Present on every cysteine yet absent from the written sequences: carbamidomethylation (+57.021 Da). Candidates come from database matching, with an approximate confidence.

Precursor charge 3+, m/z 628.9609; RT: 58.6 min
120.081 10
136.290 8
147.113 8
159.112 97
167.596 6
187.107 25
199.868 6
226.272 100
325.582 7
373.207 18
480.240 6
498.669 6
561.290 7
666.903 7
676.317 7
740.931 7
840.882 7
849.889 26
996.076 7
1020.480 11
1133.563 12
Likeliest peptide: SVSDFSELTDKN(+0.98)STPEK
Conf.: probable
Competing matches: none in contention
Mods: deamidation on N12; Chemical formula: C79H125N19O34; Backbone bonds with an ion: 7 of 16; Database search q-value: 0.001; Protein's organism: Chlamydomonas reinhardtii; Neutral mass: 1883.861 Da
Peak labels: imm. F (120.08), y1 (147.11), a2 (159.11), b2 (187.11), y3 (373.21), y5 (561.29), y6 (676.32), y15-H2O^2 (840.88), y15^2 (849.89), y9 (1020.48), y10 (1133.56)

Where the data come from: Organisms in this study: Synechocystis sp. PCC 6803 and Chlamydomonas reinhardtii. Digitonin lysis, anti-VIPP1 (Protein A Dynabeads) or anti-FLAG M2 immunoprecipitation, SDS-PAGE, in-gel reduction, alkylation and trypsin digestion; nano-LC C18 with Orbitrap Exploris 480 FAIMS DDA or Orbitrap Astral DIA. The sample: extract: co-immunoprecipitation eluate, in-gel trypsin digest. Protease used: trypsin. Fragmentation was done with HCD.